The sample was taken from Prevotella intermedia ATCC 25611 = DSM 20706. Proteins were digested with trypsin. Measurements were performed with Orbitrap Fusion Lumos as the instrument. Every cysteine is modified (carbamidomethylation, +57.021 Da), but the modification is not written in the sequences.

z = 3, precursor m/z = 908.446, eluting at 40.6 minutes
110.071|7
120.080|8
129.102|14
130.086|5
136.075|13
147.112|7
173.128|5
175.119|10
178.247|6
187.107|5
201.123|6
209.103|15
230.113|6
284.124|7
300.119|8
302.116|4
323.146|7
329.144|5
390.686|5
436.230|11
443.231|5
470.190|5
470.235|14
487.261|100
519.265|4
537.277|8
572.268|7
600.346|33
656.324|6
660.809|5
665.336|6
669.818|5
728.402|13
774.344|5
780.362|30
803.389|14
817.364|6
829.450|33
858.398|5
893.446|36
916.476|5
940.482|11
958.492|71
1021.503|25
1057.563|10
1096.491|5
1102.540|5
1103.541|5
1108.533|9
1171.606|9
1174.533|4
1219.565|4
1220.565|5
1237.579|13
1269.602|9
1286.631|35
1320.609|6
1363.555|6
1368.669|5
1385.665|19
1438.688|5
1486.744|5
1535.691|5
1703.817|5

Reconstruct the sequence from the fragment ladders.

Taking the precursor at m/z 908.446 with its charge of 3+, we get a neutral mass of 2722.316 Da.

From a start of water plus a proton (19.018), the y ions read from the C-terminal end:
y1 175.119: +156.101 = R
y 487.261: +312.142 = residues not identified by this step
y 600.346: +113.085 = L/I
y 728.402: +128.056 = Q
y 829.450: +101.048 = T
y 958.492: +129.042 = E
y 1057.563: +99.071 = V
y 1171.606: +114.043 = N
y 1286.631: +115.025 = D
y 1486.744: +200.113 = a gap, perhaps L/I + S, or T + V
The last y ion falls 1236.58 short of MH+, which corresponds to residues not identified by this step

b series | from N-terminus | start H+ (1.007):
b2 209.103: +208.096 = a gap, perhaps A + H
b3 323.146: +114.043 = N
b4 436.230: +113.084 = L/I
b5 537.277: +101.047 = T
b6 665.336: +128.059 = Q
b7 780.362: +115.026 = D
b8 893.446: +113.084 = L/I
b9 1021.503: +128.057 = Q
b10 1108.533: +87.030 = S
b11 1237.579: +129.046 = E

What the steps support is <gap 208.096>NLTQDLQSE<gap 200.113>DNVETQL<gap 312.142>R; they leave the rest open. L = Leu or Ile.

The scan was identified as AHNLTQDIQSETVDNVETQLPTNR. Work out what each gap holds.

208.096 Da is AH, whose residues add up to 208.096.
200.113 Da is TV, whose residues add up to 200.116.
312.142 Da is PTN, whose residues add up to 312.143.
The peptide's calculated mass is 2722.316 Da.

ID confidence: 0.99
Peaks accounted for:
110.071	imm H
173.128	int TV-CO
175.119	y1
201.123	int TV
209.103	b2
230.113	int TQ
323.146	b3
329.144	int VDN
390.686	b7^2
436.230	b4
470.235	y4-NH3
487.261	y4
519.265	b5-H2O
537.277	b5
600.346	y5
660.809	b12-H2O^2
665.336	b6
669.818	b12^2
728.402	y6
780.362	b7
829.450	y7
893.446	b8
940.482	y8-H2O
958.492	y8
1021.503	b9
1057.563	y9
1108.533	b10
1171.606	y10
1219.565	b11-H2O
1220.565	b11-H2O+i
1237.579	b11
1269.602	y11-NH3
1286.631	y11
1320.609	b12-H2O
1368.669	y12-NH3
1486.744	y13
1535.691	b14-NH3
Probable second peptide in the scan: SSVNM[+15.9949]YDHVNDTPGKPGMTVVPADGELFSSYTAK (4+, m/z 908.42): y1 147.112, y6 656.324, y7 803.389, y8 916.476, y10 1102.540